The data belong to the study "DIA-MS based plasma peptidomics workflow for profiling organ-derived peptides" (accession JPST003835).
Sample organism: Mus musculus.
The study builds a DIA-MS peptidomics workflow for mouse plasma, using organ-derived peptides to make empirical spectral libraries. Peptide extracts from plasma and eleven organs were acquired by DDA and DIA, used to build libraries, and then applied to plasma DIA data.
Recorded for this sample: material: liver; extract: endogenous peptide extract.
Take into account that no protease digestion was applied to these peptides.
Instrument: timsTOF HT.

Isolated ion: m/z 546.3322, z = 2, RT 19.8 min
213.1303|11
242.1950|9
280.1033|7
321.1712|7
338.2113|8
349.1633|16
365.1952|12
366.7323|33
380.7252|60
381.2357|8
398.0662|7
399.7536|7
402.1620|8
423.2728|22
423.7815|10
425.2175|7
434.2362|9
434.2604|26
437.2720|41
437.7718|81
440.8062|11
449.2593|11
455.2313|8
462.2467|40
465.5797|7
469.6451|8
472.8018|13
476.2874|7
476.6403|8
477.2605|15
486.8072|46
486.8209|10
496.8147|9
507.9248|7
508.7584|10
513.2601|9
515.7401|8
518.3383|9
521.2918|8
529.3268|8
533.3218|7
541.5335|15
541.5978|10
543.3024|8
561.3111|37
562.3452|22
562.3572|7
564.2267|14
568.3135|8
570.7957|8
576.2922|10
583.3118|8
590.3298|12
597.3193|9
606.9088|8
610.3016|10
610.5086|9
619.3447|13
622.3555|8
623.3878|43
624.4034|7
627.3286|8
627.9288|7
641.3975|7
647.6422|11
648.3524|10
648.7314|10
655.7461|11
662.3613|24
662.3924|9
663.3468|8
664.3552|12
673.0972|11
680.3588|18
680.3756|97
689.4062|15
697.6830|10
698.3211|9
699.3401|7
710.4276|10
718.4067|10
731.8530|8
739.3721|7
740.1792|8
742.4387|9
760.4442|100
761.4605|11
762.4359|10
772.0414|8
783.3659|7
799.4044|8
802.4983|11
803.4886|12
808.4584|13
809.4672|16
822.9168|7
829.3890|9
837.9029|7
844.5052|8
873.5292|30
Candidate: GLLKPGGHLVT (firm, 99%)
PTMs: none
Bonds covered: 7 of 10
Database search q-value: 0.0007
Source protein: Indolethylamine N-methyltransferase (Inmt, P40936)
Taxon: Mus musculus
Neutral mass: 1090.650 Da
Residues whose order the peaks leave open: G1-L3
Peaks accounted for: y_6 (583.3118) | y_7 (680.3756) | y_8 (808.4584) | b_7 (623.3878) | b_8 (760.4442) | b_8(2+) (380.7252) | b_9 (873.5292) | b_9(2+) (437.2720) | b_10(2+) (486.8072) | y_7-H2O (662.3613) | b_8-H2O (742.4387) | int PGGH (349.1633) | int GGHL (365.1952) | int PGGHL (462.2467) | int PGGHLV (561.3111)